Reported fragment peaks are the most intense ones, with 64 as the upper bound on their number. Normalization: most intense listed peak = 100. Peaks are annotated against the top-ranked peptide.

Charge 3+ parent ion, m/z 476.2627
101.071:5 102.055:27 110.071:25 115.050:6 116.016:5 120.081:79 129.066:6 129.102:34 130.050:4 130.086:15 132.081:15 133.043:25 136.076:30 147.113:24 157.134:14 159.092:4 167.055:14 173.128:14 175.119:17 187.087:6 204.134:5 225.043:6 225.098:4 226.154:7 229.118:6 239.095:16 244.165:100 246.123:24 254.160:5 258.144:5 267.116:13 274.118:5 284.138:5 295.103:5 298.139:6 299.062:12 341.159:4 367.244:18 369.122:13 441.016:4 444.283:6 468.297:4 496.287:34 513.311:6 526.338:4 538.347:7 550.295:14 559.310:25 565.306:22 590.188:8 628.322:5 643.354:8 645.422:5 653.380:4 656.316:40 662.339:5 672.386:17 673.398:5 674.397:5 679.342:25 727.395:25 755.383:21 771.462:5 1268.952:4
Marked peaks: 244.165 y(2) | 656.316 b(5) | 496.287 b(4) | 129.102 y(1)-18 | 102.055 imm(E) | 133.043 imm(C(cam)) | 559.310 y(5) | 727.395 a(6) | 147.113 y(1) | 755.383 b(6) | 367.244 b(3) | 672.386 y(6) | 175.119 b(3)-18(2+) | 130.086 y(1)-17 | 226.154 y(2)-18 | 444.283 y(4) | 771.462 y(7) | 254.160 b(2) | 628.322 a(5)
Call: RPIEC[Carbamidomethyl]VIDSIPK
Confidence: confident
Chemical formula: C62H107N17O19S
Theoretical neutral mass: 1425.7650 Da
Mass error: +0.9 ppm
Bond coverage: 9 of 11
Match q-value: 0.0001
Observed mass: 1425.766 Da

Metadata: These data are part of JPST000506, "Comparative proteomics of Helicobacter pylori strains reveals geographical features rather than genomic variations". The sample: organism: Helicobacter pylori. Digestion of the proteins employed trypsin.